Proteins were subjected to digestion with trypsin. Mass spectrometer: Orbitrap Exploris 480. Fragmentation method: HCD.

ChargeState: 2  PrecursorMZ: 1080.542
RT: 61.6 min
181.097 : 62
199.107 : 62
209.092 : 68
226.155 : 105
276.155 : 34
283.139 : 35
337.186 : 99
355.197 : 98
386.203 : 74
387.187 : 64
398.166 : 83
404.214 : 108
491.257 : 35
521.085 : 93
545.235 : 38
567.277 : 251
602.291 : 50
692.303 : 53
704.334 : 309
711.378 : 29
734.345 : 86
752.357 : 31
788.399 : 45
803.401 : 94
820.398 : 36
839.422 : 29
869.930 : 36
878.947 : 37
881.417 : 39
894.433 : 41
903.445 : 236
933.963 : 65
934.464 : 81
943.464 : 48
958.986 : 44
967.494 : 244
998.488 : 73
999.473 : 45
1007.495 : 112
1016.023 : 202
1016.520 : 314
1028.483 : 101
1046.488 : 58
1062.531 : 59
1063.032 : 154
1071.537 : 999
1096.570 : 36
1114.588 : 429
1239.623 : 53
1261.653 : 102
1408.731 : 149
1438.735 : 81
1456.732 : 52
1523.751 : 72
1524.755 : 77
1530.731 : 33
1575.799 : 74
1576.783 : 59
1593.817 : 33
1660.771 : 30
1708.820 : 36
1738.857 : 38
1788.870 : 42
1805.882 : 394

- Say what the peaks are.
  199.107 -> a2, 209.092 -> b2-H2O, 226.155 -> int PK, 276.155 -> y2, 283.139 -> int PGQ, 337.186 -> b3-H2O, 355.197 -> b3, 386.203 -> y3-H2O, 387.187 -> y3-NH3, 398.166 -> int PGQD, 404.214 -> y3, 491.257 -> b5-H2O, 545.235 -> int PGQDF, 567.277 -> y4, 692.303 -> int PGQDFF, 704.334 -> y5, 711.378 -> int PLTVHY, 734.345 -> b7-H2O, 752.357 -> b7, 788.399 -> b14-H2O 2+, 803.401 -> y6, 869.930 -> b15-H2O 2+, 878.947 -> b15 2+, 881.417 -> b8-H2O, 894.433 -> y15-H2O 2+, 903.445 -> y15 2+, 933.963 -> b16-H2O 2+, 934.464 -> b16-NH3 2+, 958.986 -> y16-NH3 2+, 967.494 -> y16 2+, 998.488 -> b17-H2O 2+, 1007.495 -> b17 2+, 1016.023 -> y17 2+, 1016.520 -> y17 2+ iso1, 1028.483 -> b9-H2O, 1046.488 -> b9, 1071.537 -> p-H2O 2+, 1096.570 -> y9-H2O, 1114.588 -> y9, 1261.653 -> y10, 1408.731 -> y11, 1438.735 -> b13-H2O, 1456.732 -> b13, 1523.751 -> y12, 1524.755 -> y12 iso1, 1575.799 -> b14-H2O, 1576.783 -> b14-NH3, 1593.817 -> b14, 1708.820 -> y14, 1738.857 -> b15-H2O, 1788.870 -> y15-NH3, 1805.882 -> y15

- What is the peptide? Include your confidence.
  EPKPGQDFFPLTVHYQEK
Assignment confidence: high

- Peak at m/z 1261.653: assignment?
  It is y10 at m/z 1261.653: the last 10 residues (FPLTVHYQEK), charge 1+.

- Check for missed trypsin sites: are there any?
  No.

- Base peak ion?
  Identity of m/z 1071.537: p-H2O 2+ - the whole peptide after loss of water.